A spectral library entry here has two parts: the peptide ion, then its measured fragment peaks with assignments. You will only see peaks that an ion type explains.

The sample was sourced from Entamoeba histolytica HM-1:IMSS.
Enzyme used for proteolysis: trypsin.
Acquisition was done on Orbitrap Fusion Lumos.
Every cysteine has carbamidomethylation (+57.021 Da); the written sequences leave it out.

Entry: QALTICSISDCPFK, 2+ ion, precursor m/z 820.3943
172.108 29 a2
182.092 26 b2-H2O
200.103 51 b2
201.123 15 int(SI)
294.181 22 y2
296.160 19 b3-NH3
313.187 37 b3
391.234 48 y3
396.224 25 b4-H2O
397.207 24 b4-NH3
551.264 48 y4
753.323 49 y6
811.391 25 precursor-H2O^2
866.408 16 y7
953.439 46 y8
1113.469 100 y9
1226.554 40 y10
1327.600 53 y11
1440.682 22 y12
Confidence: 0.99

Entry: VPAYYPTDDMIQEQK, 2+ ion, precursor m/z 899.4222
169.097 37 int(PA)
169.133 18 a2
197.128 27 b2
258.144 9 y2-NH3
268.166 32 b3
275.172 9 y2
332.161 66 int(PAY)
386.205 8 y3-H2O
403.234 32 a4
429.162 8 int(PTDD)
431.229 21 b4
495.224 25 int(PAYY)
532.272 19 y4
560.202 10 int(PTDDM)
566.297 19 a5
594.294 9 b5
602.780 11 y10^2
645.357 9 y5
673.288 9 int(PTDDMI)
684.311 6 y11^2
776.397 11 y6
891.425 10 y7
1107.500 11 y9
1186.536 6 y10-H2O
1187.526 7 y10-NH3
1204.551 100 y10
1367.615 27 y11
1530.680 11 y12
1601.719 9 y13
Confidence: 0.98